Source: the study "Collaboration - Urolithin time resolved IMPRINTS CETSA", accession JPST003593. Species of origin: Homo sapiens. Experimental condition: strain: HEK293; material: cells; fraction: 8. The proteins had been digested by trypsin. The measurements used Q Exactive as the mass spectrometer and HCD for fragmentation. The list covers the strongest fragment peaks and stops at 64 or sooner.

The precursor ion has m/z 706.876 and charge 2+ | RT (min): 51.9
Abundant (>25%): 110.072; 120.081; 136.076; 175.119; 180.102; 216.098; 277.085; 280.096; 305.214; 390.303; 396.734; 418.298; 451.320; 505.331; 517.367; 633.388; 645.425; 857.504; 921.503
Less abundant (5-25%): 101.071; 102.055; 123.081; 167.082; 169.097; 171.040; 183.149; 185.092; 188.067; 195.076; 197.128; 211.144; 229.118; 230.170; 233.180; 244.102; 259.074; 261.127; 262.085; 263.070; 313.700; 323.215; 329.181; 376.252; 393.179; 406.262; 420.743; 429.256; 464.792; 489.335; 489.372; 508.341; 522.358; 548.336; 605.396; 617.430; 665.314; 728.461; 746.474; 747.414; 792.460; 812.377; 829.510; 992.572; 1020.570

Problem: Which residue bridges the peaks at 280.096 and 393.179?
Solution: The gap comes to 113.083. The residue that fits is leucine or isoleucine (L/I), residue mass 113.084.

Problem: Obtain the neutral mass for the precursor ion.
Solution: Taking the proton mass 1.00728 off the m/z and then multiplying by 2 gives 1411.737 Da.

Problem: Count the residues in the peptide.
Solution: Residues: 9.

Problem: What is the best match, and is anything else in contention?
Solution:
1) [TMTpro]-LVQM[Oxidation]EVLM[Oxidation]N: almost certain

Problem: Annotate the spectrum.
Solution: 101.07 Q immonium, 102.06 E immonium, 216.10 y(2)-CH4SO+, 262.09 y(2)-H2O+, 263.07 y(2)-NH3+, 280.10 y(2)+, 305.21 whole tag, 329.18 y(3)-CH4SO+, 390.30 a(1)+, 393.18 y(3)+, 418.30 b(1)+, 489.37 a(2)+, 517.37 b(2)+, 617.43 a(3)+, 645.43 b(3)+, 728.46 b(4)-CH4SO+, 792.46 b(4)+, 857.50 b(5)-CH4SO+, 921.50 b(5)+, 992.57 a(6)+, 1020.57 b(6)+

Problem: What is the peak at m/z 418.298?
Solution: The ion b(1)+ gives the peak at m/z 418.298; it corresponds to the first residue (L), charge 1+.